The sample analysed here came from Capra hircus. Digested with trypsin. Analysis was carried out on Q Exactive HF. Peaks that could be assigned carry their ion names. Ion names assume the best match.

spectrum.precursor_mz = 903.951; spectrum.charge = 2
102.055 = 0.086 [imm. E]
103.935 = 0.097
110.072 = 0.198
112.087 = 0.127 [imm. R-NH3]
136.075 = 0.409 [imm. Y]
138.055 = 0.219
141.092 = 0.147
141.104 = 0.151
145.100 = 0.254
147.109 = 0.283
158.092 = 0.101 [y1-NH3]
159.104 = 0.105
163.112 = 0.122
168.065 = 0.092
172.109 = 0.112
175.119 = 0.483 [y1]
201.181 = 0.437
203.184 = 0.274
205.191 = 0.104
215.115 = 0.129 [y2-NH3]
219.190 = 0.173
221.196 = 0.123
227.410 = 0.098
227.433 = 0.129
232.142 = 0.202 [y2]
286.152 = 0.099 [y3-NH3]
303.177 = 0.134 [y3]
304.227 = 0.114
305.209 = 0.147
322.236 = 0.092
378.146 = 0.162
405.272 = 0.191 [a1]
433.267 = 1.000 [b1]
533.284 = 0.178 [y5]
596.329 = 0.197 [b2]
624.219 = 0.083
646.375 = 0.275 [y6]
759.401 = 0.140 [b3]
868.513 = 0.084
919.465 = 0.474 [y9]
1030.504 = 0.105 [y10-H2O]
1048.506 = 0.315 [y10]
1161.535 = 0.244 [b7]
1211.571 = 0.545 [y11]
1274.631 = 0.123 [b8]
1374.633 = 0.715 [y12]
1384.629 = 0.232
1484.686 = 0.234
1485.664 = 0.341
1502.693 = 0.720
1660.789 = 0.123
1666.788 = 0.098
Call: [iTRAQ8plex]-QYYEGSEIMVAGR, probability 99%
PTMs: an iTRAQ 8-plex tag on the N-terminus
Chemical formula: C72[13C]7H123N20[15N]O25S
Monoisotopic mass: 1805.8925 Da
Bond coverage: 9 of 12
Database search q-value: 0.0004
Order not shown by the fragments: G5-E7, M9-V10